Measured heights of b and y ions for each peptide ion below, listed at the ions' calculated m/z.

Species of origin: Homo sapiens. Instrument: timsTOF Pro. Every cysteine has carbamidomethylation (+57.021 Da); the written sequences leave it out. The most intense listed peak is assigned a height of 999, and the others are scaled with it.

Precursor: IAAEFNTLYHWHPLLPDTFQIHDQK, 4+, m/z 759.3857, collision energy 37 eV
185.1284 (325) <b2+>
256.1656 (192) <b3+>
264.1323 (413) <y4++>
275.1714 (399) <y2+>
385.2082 (118) <b4+>
390.1983 (605) <y3+>
458.2378 (428) <y7++>
508.7616 (212) <y8++>
527.2573 (999) <y4+>
532.2766 (167) <b5+>
614.8015 (177) <y10++>
640.3413 (507) <y5+>
646.3195 (221) <b6+>
671.3435 (418) <y11++>
742.3595 (310) <b12++>
747.3672 (118) <b7+>
768.3999 (399) <y6+>
776.4119 (300) <y13++>
790.8859 (359) <b13++>
844.9414 (157) <y14++>
847.4279 (138) <b14++>
860.4512 (350) <b8+>
903.9699 (54) <b15++>
915.4683 (59) <y7+>
937.9810 (197) <y15++>
1006.5105 (359) <y16++>
1010.0098 (153) <b17++>
1016.5160 (108) <y8+>
1060.5337 (54) <b18++>
1088.0421 (344) <y17++>
1131.5430 (103) <y9+>
1144.5842 (133) <y18++>
1195.1080 (103) <y19++>
1228.5957 (177) <y10+>
1252.1295 (197) <y20++>
1254.6392 (123) <b21++>
1341.6797 (182) <y11+>
1390.1849 (246) <y22++>

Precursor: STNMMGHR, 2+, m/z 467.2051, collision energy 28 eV
303.1299 (402) <b3+>
312.1779 (463) <y2+>
369.1993 (679) <y3+>
500.2398 (999) <y4+>
631.2803 (453) <y5+>
745.3232 (443) <y6+>

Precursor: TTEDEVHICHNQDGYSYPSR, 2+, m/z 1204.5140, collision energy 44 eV
359.2037 (999) <y3+>
576.2148 (999) <b5+>
609.2991 (685) <y5+>
675.2832 (450) <b6+>
812.3421 (470) <b7+>
829.3839 (666) <y7+>
925.4261 (783) <b8+>
1483.6019 (568) <y12+>

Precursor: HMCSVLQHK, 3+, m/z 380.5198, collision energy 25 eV
269.1067 (604) <b2+>
284.1717 (999) <y2+>
412.2303 (128) <y3+>
429.1373 (616) <b3+>
516.1694 (651) <b4+>
525.3143 (848) <y4+>
615.2378 (720) <b5+>
624.3828 (546) <y5+>
711.4148 (441) <y6+>
871.4454 (267) <y7+>